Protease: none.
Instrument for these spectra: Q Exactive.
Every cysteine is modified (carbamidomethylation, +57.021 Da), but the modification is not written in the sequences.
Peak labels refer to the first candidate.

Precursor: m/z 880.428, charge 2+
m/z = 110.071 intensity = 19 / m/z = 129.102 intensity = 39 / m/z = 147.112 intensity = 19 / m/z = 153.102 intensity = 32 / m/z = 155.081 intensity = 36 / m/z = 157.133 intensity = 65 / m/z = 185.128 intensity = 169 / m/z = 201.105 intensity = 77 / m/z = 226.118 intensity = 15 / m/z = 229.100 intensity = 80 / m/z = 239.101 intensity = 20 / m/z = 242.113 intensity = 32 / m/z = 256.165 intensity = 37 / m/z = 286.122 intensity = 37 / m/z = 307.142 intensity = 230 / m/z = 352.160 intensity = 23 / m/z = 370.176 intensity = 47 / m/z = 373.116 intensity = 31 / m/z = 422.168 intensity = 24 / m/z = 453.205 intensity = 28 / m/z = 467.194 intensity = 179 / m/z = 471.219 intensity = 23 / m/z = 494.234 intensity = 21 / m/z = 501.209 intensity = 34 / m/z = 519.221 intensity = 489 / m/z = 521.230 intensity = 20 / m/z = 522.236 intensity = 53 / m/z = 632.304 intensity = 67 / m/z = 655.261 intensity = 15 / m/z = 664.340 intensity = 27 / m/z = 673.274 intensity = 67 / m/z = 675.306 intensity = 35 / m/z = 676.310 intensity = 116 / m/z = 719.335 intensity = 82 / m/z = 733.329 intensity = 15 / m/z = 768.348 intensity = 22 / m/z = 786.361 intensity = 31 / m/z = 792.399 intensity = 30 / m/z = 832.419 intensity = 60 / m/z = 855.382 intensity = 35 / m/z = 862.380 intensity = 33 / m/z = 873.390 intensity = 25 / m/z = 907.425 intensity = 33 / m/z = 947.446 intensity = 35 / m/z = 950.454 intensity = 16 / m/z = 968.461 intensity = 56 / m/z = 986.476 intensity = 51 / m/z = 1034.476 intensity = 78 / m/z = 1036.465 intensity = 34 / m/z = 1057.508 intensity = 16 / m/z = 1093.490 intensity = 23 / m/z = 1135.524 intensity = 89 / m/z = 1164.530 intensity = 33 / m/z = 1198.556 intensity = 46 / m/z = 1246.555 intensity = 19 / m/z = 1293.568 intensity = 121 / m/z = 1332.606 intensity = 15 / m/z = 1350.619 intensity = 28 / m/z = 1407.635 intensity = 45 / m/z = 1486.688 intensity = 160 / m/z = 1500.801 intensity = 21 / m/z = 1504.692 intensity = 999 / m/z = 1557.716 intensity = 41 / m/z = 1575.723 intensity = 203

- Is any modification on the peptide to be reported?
  No reportable modification.

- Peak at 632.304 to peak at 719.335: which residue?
  The gap comes to 87.031. The residue that fits is serine (S), residue mass 87.032.

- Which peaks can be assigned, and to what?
  129.102 (y1-H2O), 147.112 (y1), 155.081 (internal-PG), 157.133 (a2), 185.128 (b2), 226.118 (internal-APG), 242.113 (internal-PGS), 256.165 (b3), 307.142 (y2), 373.116 (internal-PDC), 422.168 (y3), 471.219 (internal-PGSQT), 501.209 (y4-H2O), 519.221 (y4), 632.304 (y5), 719.335 (y6), 832.419 (y7), 947.446 (y8), 1034.476 (y9), 1135.524 (y10), 1246.555 (y11-NH3), 1332.606 (y12-H2O), 1350.619 (y12), 1407.635 (y13), 1486.688 (y14-H2O), 1504.692 (y14), 1557.716 (y15-H2O), 1575.723 (y15)

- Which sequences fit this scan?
  ALAPGSQTSDLSLPDCK
Certainty: very high
Alternatives: n/a
Probably co-isolated: HVQEGLQDEGAEPMGY [z=2] - 239.101 (y2), 467.194 (y4), 494.234 (b4), 664.340 (b6), 792.399 (b7), 907.425 (b8), 1036.465 (b9), 1093.490 (b10), 1164.530 (b11), 1293.568 (b12)